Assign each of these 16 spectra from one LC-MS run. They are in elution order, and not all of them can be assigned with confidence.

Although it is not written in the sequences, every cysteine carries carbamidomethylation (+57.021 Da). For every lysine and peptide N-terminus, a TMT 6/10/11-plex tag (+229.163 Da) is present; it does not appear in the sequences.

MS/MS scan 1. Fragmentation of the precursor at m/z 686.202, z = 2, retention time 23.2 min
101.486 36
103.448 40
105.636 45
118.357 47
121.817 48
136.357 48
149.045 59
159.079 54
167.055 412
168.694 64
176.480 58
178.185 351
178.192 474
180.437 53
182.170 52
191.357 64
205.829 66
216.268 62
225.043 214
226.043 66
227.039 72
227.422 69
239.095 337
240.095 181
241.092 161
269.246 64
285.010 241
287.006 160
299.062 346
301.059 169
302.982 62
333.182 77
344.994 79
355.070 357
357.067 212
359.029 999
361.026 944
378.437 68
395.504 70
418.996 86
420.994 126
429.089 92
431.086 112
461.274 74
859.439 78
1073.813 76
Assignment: no peptide assigned

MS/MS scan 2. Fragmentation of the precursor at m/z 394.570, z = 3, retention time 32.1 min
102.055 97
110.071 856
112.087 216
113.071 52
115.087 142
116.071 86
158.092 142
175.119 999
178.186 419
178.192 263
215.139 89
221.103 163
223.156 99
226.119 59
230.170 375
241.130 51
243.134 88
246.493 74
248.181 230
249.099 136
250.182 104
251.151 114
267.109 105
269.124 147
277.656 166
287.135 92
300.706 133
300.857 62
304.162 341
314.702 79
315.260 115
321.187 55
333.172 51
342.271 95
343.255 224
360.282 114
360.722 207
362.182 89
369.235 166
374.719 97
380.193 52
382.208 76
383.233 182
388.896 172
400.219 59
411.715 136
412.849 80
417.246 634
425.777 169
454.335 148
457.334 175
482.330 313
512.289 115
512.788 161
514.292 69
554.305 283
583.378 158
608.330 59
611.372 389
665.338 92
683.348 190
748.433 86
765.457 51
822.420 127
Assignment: LREHLER 99%
Elemental formula: C48[13C]4H89N16[15N]O14
Calculated mass: 1180.6879 Da
Peak labels:
102.055 97 immonium E
110.071 856 immonium H
112.087 216 immonium R-NH3
113.071 52 unassigned
115.087 142 unassigned
116.071 86 unassigned
158.092 142 y1-NH3
175.119 999 y1
178.186 419 unassigned
178.192 263 unassigned
215.139 89 internal-LE-CO
221.103 163 unassigned
223.156 99 internal-HL-CO
226.119 59 unassigned
230.170 375 cleaved tag
241.130 51 unassigned
243.134 88 internal-LE
246.493 74 unassigned
248.181 230 unassigned
249.099 136 internal-EH-H2O
250.182 104 b2 2+
251.151 114 internal-HL
267.109 105 internal-EH
269.124 147 unassigned
277.656 166 y4 2+
287.135 92 y2-NH3
300.706 133 unassigned
300.857 62 unassigned
304.162 341 y2
314.702 79 b3 2+
315.260 115 a1
321.187 55 unassigned
333.172 51 y5-H2O 2+
342.271 95 unassigned
343.255 224 b1
360.282 114 unassigned
360.722 207 unassigned
362.182 89 internal-EHL-H2O
369.235 166 unassigned
374.719 97 b4-NH3 2+
380.193 52 internal-EHL
382.208 76 unassigned
383.233 182 b4 2+
388.896 172 precursor-NH3 3+
400.219 59 y3-NH3
411.715 136 y6-NH3 2+
412.849 80 unassigned
417.246 634 y3
425.777 169 unassigned
454.335 148 unassigned
457.334 175 unassigned
482.330 313 b2-NH3
512.289 115 unassigned
512.788 161 unassigned
514.292 69 unassigned
554.305 283 y4
583.378 158 unassigned
608.330 59 unassigned
611.372 389 b3-NH3
665.338 92 y5-H2O
683.348 190 y5
748.433 86 b4-NH3
765.457 51 b4
822.420 127 y6-NH3

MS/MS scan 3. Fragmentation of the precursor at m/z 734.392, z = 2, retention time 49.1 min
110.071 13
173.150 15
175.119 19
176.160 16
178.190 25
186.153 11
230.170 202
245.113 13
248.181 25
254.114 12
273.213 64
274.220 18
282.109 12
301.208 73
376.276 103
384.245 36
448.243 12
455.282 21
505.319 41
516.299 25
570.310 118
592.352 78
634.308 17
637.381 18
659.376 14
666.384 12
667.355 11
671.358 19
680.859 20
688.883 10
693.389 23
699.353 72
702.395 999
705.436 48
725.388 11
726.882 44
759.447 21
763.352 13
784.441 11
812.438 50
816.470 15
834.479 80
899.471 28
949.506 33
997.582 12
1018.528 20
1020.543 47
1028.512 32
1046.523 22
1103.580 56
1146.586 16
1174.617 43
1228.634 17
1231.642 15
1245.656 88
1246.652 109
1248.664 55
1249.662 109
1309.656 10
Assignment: AM[Oxidation]ADELSEK 99%
Elemental formula: C56[13C]8H108N12[15N]2O22S
Calculated mass: 1466.7692 Da
Peak labels:
110.071 13 unassigned
173.150 15 unassigned
175.119 19 unassigned
176.160 16 unassigned
178.190 25 unassigned
186.153 11 unassigned
230.170 202 cleaved tag
245.113 13 unassigned
248.181 25 unassigned
254.114 12 unassigned
273.213 64 a1
274.220 18 unassigned
282.109 12 unassigned
301.208 73 b1
376.276 103 y1
384.245 36 b2-CH4SO
448.243 12 b2
455.282 21 b3-CH4SO
505.319 41 y2
516.299 25 unassigned
570.310 118 b4-CH4SO
592.352 78 y3
634.308 17 b4
637.381 18 unassigned
659.376 14 unassigned
666.384 12 unassigned
667.355 11 unassigned
671.358 19 unassigned
680.859 20 unassigned
688.883 10 unassigned
693.389 23 unassigned
699.353 72 b5-CH4SO
702.395 999 precursor-CH4SO 2+
705.436 48 y4
725.388 11 precursor-H2O 2+
726.882 44 unassigned
759.447 21 unassigned
763.352 13 b5
784.441 11 unassigned
812.438 50 b6-CH4SO
816.470 15 y5-H2O
834.479 80 y5
899.471 28 b7-CH4SO
949.506 33 y6
997.582 12 unassigned
1018.528 20 unassigned
1020.543 47 y7
1028.512 32 b8-CH4SO
1046.523 22 unassigned
1103.580 56 y8-CH4SO
1146.586 16 unassigned
1174.617 43 unassigned
1228.634 17 unassigned
1231.642 15 unassigned
1245.656 88 unassigned
1246.652 109 unassigned
1248.664 55 unassigned
1249.662 109 unassigned
1309.656 10 unassigned

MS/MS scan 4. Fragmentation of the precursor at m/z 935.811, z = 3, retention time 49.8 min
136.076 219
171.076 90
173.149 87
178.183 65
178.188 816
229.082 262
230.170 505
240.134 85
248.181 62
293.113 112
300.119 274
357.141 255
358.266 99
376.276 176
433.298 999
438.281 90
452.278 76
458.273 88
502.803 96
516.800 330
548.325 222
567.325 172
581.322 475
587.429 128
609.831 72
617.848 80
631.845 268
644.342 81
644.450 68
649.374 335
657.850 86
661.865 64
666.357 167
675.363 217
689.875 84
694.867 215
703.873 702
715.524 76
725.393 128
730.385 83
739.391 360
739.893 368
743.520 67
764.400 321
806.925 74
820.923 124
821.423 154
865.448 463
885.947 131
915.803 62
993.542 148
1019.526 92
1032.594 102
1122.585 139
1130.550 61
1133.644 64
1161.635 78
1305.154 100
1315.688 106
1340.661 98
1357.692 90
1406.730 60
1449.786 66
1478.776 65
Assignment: unidentified

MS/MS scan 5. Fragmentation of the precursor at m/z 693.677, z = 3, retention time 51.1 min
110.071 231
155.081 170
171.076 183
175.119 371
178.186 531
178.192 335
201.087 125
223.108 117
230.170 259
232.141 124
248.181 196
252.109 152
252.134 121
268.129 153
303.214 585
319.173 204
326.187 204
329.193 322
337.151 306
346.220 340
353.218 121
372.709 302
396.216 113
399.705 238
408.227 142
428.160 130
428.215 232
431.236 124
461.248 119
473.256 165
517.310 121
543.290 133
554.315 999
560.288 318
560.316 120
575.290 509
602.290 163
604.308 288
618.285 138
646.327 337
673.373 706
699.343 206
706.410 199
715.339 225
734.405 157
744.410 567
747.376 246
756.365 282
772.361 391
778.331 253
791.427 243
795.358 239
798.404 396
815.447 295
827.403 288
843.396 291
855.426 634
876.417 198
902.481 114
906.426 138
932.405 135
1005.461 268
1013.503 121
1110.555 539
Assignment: unknown

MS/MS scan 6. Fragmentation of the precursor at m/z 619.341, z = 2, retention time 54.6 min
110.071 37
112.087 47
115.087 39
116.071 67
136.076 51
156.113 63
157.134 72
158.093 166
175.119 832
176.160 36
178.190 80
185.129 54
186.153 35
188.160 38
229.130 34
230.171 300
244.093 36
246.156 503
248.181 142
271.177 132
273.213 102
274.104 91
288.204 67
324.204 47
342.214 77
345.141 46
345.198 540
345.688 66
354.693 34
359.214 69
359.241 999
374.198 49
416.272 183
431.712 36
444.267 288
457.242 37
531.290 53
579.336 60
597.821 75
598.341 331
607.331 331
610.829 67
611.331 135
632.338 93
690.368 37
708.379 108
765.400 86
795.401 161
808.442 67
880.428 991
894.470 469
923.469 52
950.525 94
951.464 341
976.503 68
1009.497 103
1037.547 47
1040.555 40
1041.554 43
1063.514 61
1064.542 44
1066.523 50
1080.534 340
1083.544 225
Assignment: not identified
Several fragments fit a peptide of similar m/z: DVYTGDALR, 2+, precursor 619.83. Ions: y1 175.119; y2 288.204; y3 359.241; b2 444.267; y5 531.290; b3 607.331; y6 632.338; b4 708.379; b5 765.400; y7 795.401; b6 880.428; y8 894.470; b7 951.464; b8 1064.542

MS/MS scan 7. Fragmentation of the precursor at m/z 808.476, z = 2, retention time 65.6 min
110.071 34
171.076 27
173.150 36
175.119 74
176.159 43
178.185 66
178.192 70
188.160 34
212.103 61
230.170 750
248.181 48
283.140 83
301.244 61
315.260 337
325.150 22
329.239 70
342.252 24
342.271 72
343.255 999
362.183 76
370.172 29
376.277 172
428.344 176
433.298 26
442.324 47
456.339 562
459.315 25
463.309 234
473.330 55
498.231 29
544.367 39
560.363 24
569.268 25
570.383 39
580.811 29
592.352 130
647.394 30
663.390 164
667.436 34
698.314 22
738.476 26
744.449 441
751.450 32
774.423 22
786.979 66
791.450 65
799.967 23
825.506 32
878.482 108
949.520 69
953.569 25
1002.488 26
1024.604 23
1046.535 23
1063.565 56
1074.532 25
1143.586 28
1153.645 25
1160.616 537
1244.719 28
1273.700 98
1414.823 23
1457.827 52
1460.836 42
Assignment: ILPGGSAQETGK 35%; alternatively ILPGGSAEQTGK 35%
Two adjacent residues could be the other way round.
Peak labels (first sequence):
110.071 34 unassigned
171.076 27 unassigned
173.150 36 unassigned
175.119 74 unassigned
176.159 43 unassigned
178.185 66 unassigned
178.192 70 unassigned
188.160 34 unassigned
212.103 61 internal-PGG
230.170 750 cleaved tag
248.181 48 unassigned
283.140 83 unassigned
301.244 61 unassigned
315.260 337 a1
325.150 22 unassigned
329.239 70 unassigned
342.252 24 unassigned
342.271 72 unassigned
343.255 999 b1
362.183 76 unassigned
370.172 29 internal-PGGSA
376.277 172 y1
428.344 176 a2
433.298 26 y2
442.324 47 unassigned
456.339 562 b2
459.315 25 unassigned
463.309 234 unassigned
473.330 55 unassigned
498.231 29 internal-PGGSAQ
544.367 39 unassigned
560.363 24 unassigned
569.268 25 unassigned
570.383 39 unassigned
580.811 29 y10 2+
592.352 130 unassigned
647.394 30 unassigned
663.390 164 y4
667.436 34 b5
698.314 22 unassigned
738.476 26 unassigned
744.449 441 unassigned
751.450 32 unassigned
774.423 22 y5-NH3
786.979 66 unassigned
791.450 65 y5
799.967 23 precursor-NH3 2+
825.506 32 b7
878.482 108 unassigned
949.520 69 y7
953.569 25 b8
1002.488 26 unassigned
1024.604 23 unassigned
1046.535 23 y9-NH3
1063.565 56 y9
1074.532 25 unassigned
1143.586 28 y10-NH3
1153.645 25 unassigned
1160.616 537 y10
1244.719 28 unassigned
1273.700 98 y11
1414.823 23 unassigned
1457.827 52 unassigned
1460.836 42 unassigned

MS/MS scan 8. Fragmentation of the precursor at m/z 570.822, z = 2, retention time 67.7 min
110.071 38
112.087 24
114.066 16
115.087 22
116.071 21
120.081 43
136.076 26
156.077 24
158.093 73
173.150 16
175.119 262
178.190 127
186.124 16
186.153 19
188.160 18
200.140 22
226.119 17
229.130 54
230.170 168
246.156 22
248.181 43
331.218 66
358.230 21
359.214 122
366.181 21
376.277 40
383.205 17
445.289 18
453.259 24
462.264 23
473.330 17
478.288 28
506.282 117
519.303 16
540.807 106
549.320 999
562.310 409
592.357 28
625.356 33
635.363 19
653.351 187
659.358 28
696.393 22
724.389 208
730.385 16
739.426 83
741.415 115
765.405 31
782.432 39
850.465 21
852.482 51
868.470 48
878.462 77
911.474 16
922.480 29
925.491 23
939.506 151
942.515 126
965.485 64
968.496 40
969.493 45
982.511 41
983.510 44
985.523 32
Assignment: not identified

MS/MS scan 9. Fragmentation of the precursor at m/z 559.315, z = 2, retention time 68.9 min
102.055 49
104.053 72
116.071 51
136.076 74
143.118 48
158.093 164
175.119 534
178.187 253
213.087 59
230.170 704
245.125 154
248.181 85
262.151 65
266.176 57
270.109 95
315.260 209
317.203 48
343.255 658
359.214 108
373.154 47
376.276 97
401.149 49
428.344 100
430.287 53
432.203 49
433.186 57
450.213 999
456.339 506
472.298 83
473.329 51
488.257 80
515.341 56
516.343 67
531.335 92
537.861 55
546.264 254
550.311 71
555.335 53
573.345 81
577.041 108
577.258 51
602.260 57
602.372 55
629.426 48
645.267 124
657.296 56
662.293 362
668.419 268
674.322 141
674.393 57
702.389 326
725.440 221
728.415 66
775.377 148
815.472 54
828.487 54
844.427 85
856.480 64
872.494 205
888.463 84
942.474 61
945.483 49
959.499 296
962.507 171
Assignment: LIPDGMSR 99%
Elemental formula: C45[13C]4H85N12[15N]O14S
Calculated mass: 1116.6164 Da
Peak labels:
102.055 49 unassigned
104.053 72 immonium M
116.071 51 unassigned
136.076 74 unassigned
143.118 48 unassigned
158.093 164 y1-NH3
175.119 534 y1
178.187 253 unassigned
213.087 59 internal-PD
230.170 704 cleaved tag
245.125 154 y2-NH3
248.181 85 unassigned
262.151 65 y2
266.176 57 unassigned
270.109 95 internal-PDG
315.260 209 a1
317.203 48 unassigned
343.255 658 b1
359.214 108 unassigned
373.154 47 unassigned
376.276 97 unassigned
401.149 49 internal-PDGM
428.344 100 a2
430.287 53 unassigned
432.203 49 y4-H2O
433.186 57 y4-NH3
450.213 999 y4
456.339 506 b2
472.298 83 unassigned
473.329 51 unassigned
488.257 80 unassigned
515.341 56 unassigned
516.343 67 unassigned
531.335 92 unassigned
537.861 55 unassigned
546.264 254 unassigned
550.311 71 precursor-H2O 2+
555.335 53 unassigned
573.345 81 unassigned
577.041 108 unassigned
577.258 51 unassigned
602.260 57 unassigned
602.372 55 unassigned
629.426 48 unassigned
645.267 124 y6-NH3
657.296 56 unassigned
662.293 362 y6
668.419 268 b4
674.322 141 unassigned
674.393 57 unassigned
702.389 326 unassigned
725.440 221 b5
728.415 66 unassigned
775.377 148 y7
815.472 54 unassigned
828.487 54 a6
844.427 85 unassigned
856.480 64 b6
872.494 205 unassigned
888.463 84 unassigned
942.474 61 unassigned
945.483 49 unassigned
959.499 296 unassigned
962.507 171 unassigned

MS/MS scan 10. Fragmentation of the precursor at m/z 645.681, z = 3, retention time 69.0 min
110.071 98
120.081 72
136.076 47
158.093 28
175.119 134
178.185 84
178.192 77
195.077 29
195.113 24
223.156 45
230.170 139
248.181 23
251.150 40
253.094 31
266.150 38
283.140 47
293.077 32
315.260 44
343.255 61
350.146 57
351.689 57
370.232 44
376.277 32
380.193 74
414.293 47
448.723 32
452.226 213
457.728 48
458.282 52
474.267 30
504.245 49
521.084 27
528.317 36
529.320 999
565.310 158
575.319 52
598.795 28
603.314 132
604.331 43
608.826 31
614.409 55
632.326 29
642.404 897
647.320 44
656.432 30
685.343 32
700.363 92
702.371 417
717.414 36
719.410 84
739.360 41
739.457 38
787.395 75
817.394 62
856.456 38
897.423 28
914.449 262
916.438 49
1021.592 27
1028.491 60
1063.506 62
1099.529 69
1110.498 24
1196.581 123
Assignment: IADLPPANPDHIGGYR 99%
Elemental formula: C84[13C]4H136N23[15N]O25
Calculated mass: 1934.0213 Da
Peak labels:
110.071 98 immonium H
120.081 72 unassigned
136.076 47 immonium Y
158.093 28 y1-NH3
175.119 134 y1
178.185 84 unassigned
178.192 77 unassigned
195.077 29 unassigned
195.113 24 internal-PP
223.156 45 internal-HI-CO
230.170 139 cleaved tag
248.181 23 unassigned
251.150 40 internal-HI
253.094 31 internal-DH
266.150 38 internal-PPA
283.140 47 internal-PAN
293.077 32 unassigned
315.260 44 a1
343.255 61 b1
350.146 57 internal-PDH
351.689 57 y6 2+
370.232 44 unassigned
376.277 32 unassigned
380.193 74 internal-PPAN
414.293 47 b2
448.723 32 y8-H2O 2+
452.226 213 y4
457.728 48 y8 2+
458.282 52 unassigned
474.267 30 unassigned
504.245 49 unassigned
521.084 27 unassigned
528.317 36 unassigned
529.320 999 b3
565.310 158 y5
575.319 52 unassigned
598.795 28 y11 2+
603.314 132 unassigned
604.331 43 unassigned
608.826 31 unassigned
614.409 55 a4
632.326 29 unassigned
642.404 897 b4
647.320 44 y12 2+
656.432 30 unassigned
685.343 32 y6-NH3
700.363 92 unassigned
702.371 417 y6
717.414 36 unassigned
719.410 84 unassigned
739.360 41 unassigned
739.457 38 b5
787.395 75 unassigned
817.394 62 y7
856.456 38 unassigned
897.423 28 y8-NH3
914.449 262 y8
916.438 49 unassigned
1021.592 27 b8
1028.491 60 y9
1063.506 62 unassigned
1099.529 69 y10
1110.498 24 unassigned
1196.581 123 y11

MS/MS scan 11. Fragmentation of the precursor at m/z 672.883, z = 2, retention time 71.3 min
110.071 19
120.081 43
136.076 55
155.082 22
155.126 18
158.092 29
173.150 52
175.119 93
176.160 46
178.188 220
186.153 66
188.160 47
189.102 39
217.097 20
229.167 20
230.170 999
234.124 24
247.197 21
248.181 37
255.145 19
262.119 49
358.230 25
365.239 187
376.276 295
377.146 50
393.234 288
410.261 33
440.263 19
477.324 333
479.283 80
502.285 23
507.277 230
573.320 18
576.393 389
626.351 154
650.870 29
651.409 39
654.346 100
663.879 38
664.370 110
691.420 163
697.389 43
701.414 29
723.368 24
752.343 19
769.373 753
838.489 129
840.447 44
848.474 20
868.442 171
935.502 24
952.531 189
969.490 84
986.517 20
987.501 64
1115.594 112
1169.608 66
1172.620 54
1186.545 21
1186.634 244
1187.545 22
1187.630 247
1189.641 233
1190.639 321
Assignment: YNFDVTK 99%
Elemental formula: C57[13C]8H99N11[15N]2O17
Calculated mass: 1343.7491 Da
Peak labels:
110.071 19 unassigned
120.081 43 immonium F
136.076 55 immonium Y
155.082 22 unassigned
155.126 18 unassigned
158.092 29 unassigned
173.150 52 unassigned
175.119 93 unassigned
176.160 46 unassigned
178.188 220 unassigned
186.153 66 unassigned
188.160 47 unassigned
189.102 39 unassigned
217.097 20 unassigned
229.167 20 unassigned
230.170 999 cleaved tag
234.124 24 internal-NF-CO
247.197 21 unassigned
248.181 37 unassigned
255.145 19 unassigned
262.119 49 internal-NF
358.230 25 unassigned
365.239 187 a1
376.276 295 y1
377.146 50 internal-NFD
393.234 288 b1
410.261 33 unassigned
440.263 19 unassigned
477.324 333 y2
479.283 80 a2
502.285 23 unassigned
507.277 230 b2
573.320 18 unassigned
576.393 389 y3
626.351 154 a3
650.870 29 unassigned
651.409 39 unassigned
654.346 100 b3
663.879 38 precursor-H2O 2+
664.370 110 precursor-NH3 2+
691.420 163 y4
697.389 43 unassigned
701.414 29 unassigned
723.368 24 unassigned
752.343 19 b4-NH3
769.373 753 b4
838.489 129 y5
840.447 44 a5
848.474 20 unassigned
868.442 171 b5
935.502 24 y6-NH3
952.531 189 y6
969.490 84 b6
986.517 20 unassigned
987.501 64 unassigned
1115.594 112 unassigned
1169.608 66 unassigned
1172.620 54 unassigned
1186.545 21 unassigned
1186.634 244 unassigned
1187.545 22 unassigned
1187.630 247 unassigned
1189.641 233 unassigned
1190.639 321 unassigned

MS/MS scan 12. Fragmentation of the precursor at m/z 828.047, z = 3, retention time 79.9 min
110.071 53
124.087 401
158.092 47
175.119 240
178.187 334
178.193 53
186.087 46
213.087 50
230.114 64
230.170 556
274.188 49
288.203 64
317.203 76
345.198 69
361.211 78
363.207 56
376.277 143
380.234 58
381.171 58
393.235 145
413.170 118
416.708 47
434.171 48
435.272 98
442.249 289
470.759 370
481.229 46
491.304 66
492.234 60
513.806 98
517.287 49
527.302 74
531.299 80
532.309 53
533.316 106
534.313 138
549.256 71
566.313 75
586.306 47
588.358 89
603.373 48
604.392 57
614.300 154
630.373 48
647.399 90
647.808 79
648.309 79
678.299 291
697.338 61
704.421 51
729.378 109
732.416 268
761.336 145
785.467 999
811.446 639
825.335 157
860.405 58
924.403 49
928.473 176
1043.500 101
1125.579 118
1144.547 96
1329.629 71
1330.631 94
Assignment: DM[Oxidation]GEM[Oxidation]VTQGQTDAQYMFLR 99%
Elemental formula: C101[13C]4H165N26[15N]O36S3
Calculated mass: 2481.1177 Da
Peak labels:
110.071 53 unassigned
124.087 401 unassigned
158.092 47 y1-NH3
175.119 240 y1
178.187 334 unassigned
178.193 53 unassigned
186.087 46 unassigned
213.087 50 unassigned
230.114 64 unassigned
230.170 556 cleaved tag
274.188 49 unassigned
288.203 64 y2
317.203 76 a1
345.198 69 b1
361.211 78 unassigned
363.207 56 unassigned
376.277 143 unassigned
380.234 58 unassigned
381.171 58 unassigned
393.235 145 unassigned
413.170 118 unassigned
416.708 47 unassigned
434.171 48 unassigned
435.272 98 y3
442.249 289 unassigned
470.759 370 unassigned
481.229 46 unassigned
491.304 66 unassigned
492.234 60 b2
513.806 98 unassigned
517.287 49 unassigned
527.302 74 unassigned
531.299 80 unassigned
532.309 53 unassigned
533.316 106 unassigned
534.313 138 unassigned
549.256 71 b3
566.313 75 y4
586.306 47 unassigned
588.358 89 unassigned
603.373 48 unassigned
604.392 57 unassigned
614.300 154 b4-CH4SO
630.373 48 unassigned
647.399 90 unassigned
647.808 79 unassigned
648.309 79 unassigned
678.299 291 b4
697.338 61 unassigned
704.421 51 unassigned
729.378 109 y5
732.416 268 unassigned
761.336 145 b5-CH4SO
785.467 999 unassigned
811.446 639 unassigned
825.335 157 b5
860.405 58 b6-CH4SO
924.403 49 b6
928.473 176 y7
1043.500 101 y8
1125.579 118 unassigned
1144.547 96 y9
1329.629 71 y11
1330.631 94 y11 isotope

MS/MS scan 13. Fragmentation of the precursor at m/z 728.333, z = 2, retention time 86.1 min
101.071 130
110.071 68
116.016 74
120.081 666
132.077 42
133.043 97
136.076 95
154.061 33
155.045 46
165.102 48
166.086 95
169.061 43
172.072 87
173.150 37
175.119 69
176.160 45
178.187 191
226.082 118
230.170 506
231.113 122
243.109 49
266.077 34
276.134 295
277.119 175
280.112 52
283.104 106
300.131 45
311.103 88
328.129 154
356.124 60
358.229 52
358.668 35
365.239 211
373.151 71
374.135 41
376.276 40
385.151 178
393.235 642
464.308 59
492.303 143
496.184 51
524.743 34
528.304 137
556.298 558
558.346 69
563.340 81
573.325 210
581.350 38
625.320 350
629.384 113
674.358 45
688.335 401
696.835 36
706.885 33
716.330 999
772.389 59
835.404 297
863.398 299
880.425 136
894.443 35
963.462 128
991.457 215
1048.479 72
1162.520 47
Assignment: unassigned

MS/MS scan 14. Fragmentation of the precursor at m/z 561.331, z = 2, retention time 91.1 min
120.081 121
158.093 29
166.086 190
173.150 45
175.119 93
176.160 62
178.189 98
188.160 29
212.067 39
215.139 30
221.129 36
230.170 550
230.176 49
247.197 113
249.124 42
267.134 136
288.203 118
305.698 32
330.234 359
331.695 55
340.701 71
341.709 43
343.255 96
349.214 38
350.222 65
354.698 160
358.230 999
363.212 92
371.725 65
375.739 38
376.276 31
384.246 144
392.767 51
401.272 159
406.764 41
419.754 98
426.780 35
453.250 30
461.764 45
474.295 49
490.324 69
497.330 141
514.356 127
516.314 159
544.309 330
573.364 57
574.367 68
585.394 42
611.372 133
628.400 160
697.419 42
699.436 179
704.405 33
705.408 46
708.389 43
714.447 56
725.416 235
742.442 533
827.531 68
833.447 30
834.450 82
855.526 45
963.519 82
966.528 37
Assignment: unassigned

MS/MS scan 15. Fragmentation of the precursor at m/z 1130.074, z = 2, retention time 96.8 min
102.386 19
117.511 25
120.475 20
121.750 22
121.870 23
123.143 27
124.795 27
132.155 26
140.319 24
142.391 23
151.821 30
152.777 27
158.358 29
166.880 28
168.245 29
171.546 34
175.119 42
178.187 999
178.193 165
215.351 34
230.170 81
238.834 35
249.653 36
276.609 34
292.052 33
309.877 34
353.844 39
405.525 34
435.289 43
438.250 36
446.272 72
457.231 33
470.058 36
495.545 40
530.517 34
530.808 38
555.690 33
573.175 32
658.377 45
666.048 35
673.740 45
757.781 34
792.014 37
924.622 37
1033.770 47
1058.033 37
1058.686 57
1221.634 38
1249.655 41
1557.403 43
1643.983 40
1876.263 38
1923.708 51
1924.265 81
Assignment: none found

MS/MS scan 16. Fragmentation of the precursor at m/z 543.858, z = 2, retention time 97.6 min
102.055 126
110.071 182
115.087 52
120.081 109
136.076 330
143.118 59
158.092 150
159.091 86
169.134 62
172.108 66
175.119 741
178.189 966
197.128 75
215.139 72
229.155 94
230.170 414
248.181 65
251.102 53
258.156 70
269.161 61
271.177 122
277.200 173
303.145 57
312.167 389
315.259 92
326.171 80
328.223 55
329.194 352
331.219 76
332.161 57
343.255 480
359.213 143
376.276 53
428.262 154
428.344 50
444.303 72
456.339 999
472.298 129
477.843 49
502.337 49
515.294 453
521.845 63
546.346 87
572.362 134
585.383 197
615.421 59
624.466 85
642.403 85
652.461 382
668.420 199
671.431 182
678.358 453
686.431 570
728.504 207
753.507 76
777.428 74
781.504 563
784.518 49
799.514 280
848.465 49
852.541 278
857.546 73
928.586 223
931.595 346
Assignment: ELLTLIR 45%; alternatively ELLTIIR 45%
The I/L forms fit the peaks equally well.
Peak labels (first sequence):
102.055 126 immonium E
110.071 182 unassigned
115.087 52 unassigned
120.081 109 unassigned
136.076 330 unassigned
143.118 59 unassigned
158.092 150 y1-NH3
159.091 86 unassigned
169.134 62 unassigned
172.108 66 unassigned
175.119 741 y1
178.189 966 unassigned
197.128 75 unassigned
215.139 72 unassigned
229.155 94 unassigned
230.170 414 cleaved tag
248.181 65 unassigned
251.102 53 unassigned
258.156 70 unassigned
269.161 61 unassigned
271.177 122 y2-NH3
277.200 173 unassigned
303.145 57 unassigned
312.167 389 unassigned
315.259 92 unassigned
326.171 80 unassigned
328.223 55 internal-LLT
329.194 352 unassigned
331.219 76 a1
332.161 57 unassigned
343.255 480 unassigned
359.213 143 b1
376.276 53 unassigned
428.262 154 unassigned
428.344 50 unassigned
444.303 72 a2
456.339 999 unassigned
472.298 129 b2
477.843 49 unassigned
502.337 49 y4
515.294 453 unassigned
521.845 63 unassigned
546.346 87 unassigned
572.362 134 unassigned
585.383 197 b3
615.421 59 y5
624.466 85 unassigned
642.403 85 unassigned
652.461 382 unassigned
668.420 199 b4-H2O
671.431 182 unassigned
678.358 453 unassigned
686.431 570 b4
728.504 207 y6
753.507 76 unassigned
777.428 74 unassigned
781.504 563 b5-H2O
784.518 49 unassigned
799.514 280 b5
848.465 49 unassigned
852.541 278 unassigned
857.546 73 unassigned
928.586 223 unassigned
931.595 346 unassigned

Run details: Biological source: Homo sapiens. Enzymatic digestion was performed using trypsin. Recorded with HCD fragmentation (instrument: Q Exactive).